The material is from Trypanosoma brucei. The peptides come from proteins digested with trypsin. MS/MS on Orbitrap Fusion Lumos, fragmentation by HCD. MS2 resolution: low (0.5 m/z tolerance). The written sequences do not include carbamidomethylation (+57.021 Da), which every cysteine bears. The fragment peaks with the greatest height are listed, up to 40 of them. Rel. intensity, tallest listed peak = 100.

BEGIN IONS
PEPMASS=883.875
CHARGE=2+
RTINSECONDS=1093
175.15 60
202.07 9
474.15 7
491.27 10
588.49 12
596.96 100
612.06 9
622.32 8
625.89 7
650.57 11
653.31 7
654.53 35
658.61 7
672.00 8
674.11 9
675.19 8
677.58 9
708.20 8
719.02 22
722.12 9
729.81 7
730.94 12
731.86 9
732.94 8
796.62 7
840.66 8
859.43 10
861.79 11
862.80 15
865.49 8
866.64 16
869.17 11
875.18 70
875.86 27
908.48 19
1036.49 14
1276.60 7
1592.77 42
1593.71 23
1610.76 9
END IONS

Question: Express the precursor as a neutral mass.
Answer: M = (m/z − 1.00728) × 2 = 1765.735 Da.

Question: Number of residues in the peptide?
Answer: The peptide has 15 residues.

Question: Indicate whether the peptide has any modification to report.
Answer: No, none to report.

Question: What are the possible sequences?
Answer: SNEEDRQGTQMSNDR
Reliability: very high
Other candidates: none

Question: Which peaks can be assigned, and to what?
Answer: 175.15 -> y1, 202.07 -> b2, 474.15 -> y4-NH3, 491.27 -> y4, 596.96 -> y10 2+, 622.32 -> y5, 654.53 -> y11 2+, 719.02 -> y12 2+, 840.66 -> y14 2+, 859.43 -> b7, 875.18 -> parent-H2O 2+, 875.86 -> parent-NH3 2+, 908.48 -> y8, 1036.49 -> y9, 1276.60 -> b11, 1592.77 -> b14, 1593.71 -> b14 13C

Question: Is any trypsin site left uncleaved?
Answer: 1 altogether: after R6.

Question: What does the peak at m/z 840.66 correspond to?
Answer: That peak, m/z 840.66, is y14 2+: the last 14 residues (NEEDRQGTQMSNDR), charge 2+.

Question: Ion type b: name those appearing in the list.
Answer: b2, b7, b11 and b14.

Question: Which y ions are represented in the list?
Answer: y1, y4, y5, y8, y9, y10, y11, y12 and y14.